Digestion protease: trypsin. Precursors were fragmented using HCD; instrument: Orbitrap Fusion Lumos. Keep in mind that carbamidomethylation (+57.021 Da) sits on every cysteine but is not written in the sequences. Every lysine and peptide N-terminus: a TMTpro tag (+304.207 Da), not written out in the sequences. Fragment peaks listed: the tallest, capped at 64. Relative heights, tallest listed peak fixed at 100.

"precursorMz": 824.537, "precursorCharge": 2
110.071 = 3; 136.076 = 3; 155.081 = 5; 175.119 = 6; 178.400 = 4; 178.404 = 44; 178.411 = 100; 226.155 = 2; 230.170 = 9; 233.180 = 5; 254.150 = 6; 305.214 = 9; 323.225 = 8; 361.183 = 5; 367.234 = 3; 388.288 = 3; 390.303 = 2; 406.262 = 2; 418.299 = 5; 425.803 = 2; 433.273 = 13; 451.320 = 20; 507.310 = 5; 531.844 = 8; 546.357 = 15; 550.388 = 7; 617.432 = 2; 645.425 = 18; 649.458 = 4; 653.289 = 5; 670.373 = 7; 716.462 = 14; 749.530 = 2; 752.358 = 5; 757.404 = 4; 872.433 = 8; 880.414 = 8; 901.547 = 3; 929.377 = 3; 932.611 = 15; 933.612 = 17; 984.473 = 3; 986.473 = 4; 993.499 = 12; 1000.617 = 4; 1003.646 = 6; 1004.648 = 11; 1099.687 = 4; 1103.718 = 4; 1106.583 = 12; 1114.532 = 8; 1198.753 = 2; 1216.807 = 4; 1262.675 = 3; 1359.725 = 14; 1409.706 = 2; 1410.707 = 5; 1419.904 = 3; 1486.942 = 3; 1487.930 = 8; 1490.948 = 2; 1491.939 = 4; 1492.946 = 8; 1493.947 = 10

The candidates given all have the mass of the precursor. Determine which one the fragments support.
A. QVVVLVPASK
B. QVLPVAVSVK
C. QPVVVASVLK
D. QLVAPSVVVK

Answer: D (QLVAPSVVVK). Tally of matched b and y ions: 2 for A, 5 for B, 2 for C and 9 for D.

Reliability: 99%
Matched peaks: y1 = 451.320 | b3 = 645.425 | y6 M+1 = 933.612 | y6 = 932.611 | b2 = 546.357 | b4 = 716.462 | b1 = 433.273 | tag ion = 305.214 | y2 = 550.388 | y7 = 1003.646 | y3 = 649.458 | a3 = 617.432